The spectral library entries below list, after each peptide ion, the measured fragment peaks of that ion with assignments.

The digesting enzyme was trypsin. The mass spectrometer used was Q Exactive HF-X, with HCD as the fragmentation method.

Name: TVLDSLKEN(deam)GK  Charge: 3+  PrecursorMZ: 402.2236
101.073 9%
120.083 5%
128.109 5%
129.104 25% y1-H2O
130.088 6% y1-NH3
136.078 6%
147.115 12% y1
155.120 5%
173.131 100% a2
175.121 11%
183.115 8% b2-H2O
185.167 11%
186.126 4% y2-H2O
199.183 10%
201.126 26% b2
204.137 27% y2
218.153 6%
229.121 11% internal-LD
237.126 5%
244.169 3%
288.207 32%
298.143 4% internal-LDS-H2O
316.154 5% internal-LDS
319.165 4% y3
388.716 12% y7++
446.229 14% y8++
448.209 6% y4
493.768 5% y9-H2O++
502.773 33% y9++
552.309 4% y10++
573.295 5%
576.305 13% y5
579.287 7%
591.307 5%
634.362 3%
688.321 4%
689.400 5%
776.425 13% y7
801.409 8%
891.453 14% y8
Estimated confidence: high

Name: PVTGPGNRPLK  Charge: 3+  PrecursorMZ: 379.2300
110.073 21%
127.088 7%
129.104 56% y1-H2O
130.088 20% y1-NH3
136.077 14%
147.115 22% y1
159.079 8% internal-TG
166.064 10%
169.136 100% a2
173.131 11% internal-VT-CO
175.122 18%
187.110 24%
197.131 25% b2
201.127 6% internal-VT
204.137 7%
230.117 8%
235.122 18%
318.951 8%
354.692 8%
374.862 12%
382.734 7% y7-NH3++
391.243 50% y7++
407.215 30%
419.754 37% y8++
435.746 22%
442.229 10%
446.265 6%
470.278 42% y9++
490.756 6%
493.260 32%
497.327 6%
519.814 13% y10++
561.789 11%
610.318 31%
684.419 15% y6
746.390 7%
765.441 5%
781.480 13% y7
793.442 9%
838.497 14% y8
Estimated confidence: high

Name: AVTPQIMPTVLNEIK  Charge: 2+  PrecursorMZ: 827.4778
101.073 11% immonium Q
115.088 8%
120.083 11%
129.104 13% y1-H2O
143.120 17% a2
147.115 15% y1
171.115 42% b2
175.121 7%
185.167 15% internal-VL-CO
198.127 10% internal-PQ-CO
201.126 8% internal-VT
213.162 10% internal-VL
215.142 7%
226.122 83% internal-PQ
228.137 8% internal-LN
242.153 7% internal-QI
243.140 7%
244.095 10% internal-NE
260.200 8% y2
272.164 16% b3
339.207 55% internal-PQI
359.124 17%
440.259 10% internal-TPQI
442.256 8%
470.249 22% internal-PQIM
503.289 9% y4
616.376 11% y5
634.367 8% y11-H2O++
683.386 13% y12-NH3++
691.898 64% y12++
742.424 15% y13++
913.547 100% y8
981.564 9%
1044.589 60% y9
1051.580 9%
1062.615 11%
1063.618 14%
1157.673 41% y10
1285.741 7% y11
1382.786 26% y12
Estimated confidence: high

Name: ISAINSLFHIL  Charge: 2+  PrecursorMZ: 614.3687
110.073 16% immonium H
120.083 18% immonium F
157.136 38%
173.131 54% a2
175.121 12%
183.115 69% b2-H2O
199.183 45%
200.143 13% internal-IN-CO
201.126 62% b2
227.178 30% y2-H2O
228.138 15% internal-IN
244.232 12%
251.152 20% internal-HI
254.153 100% b3-H2O
272.164 58% b3
285.136 19%
288.256 27%
300.946 37%
357.254 26%
382.250 55% y3
398.221 22% internal-LFH
508.392 23%
529.320 30% y4
598.347 15%
599.301 29%
712.386 45%
729.441 17% y6
775.406 12%
783.431 15%
825.463 19% y7-H2O
843.483 71% y7
870.459 15%
896.517 17%
904.454 16%
956.572 29% y8
983.539 20% b9
1002.484 17%
1003.522 31%
1027.611 30% y9
1114.643 48% y10
Estimated confidence: high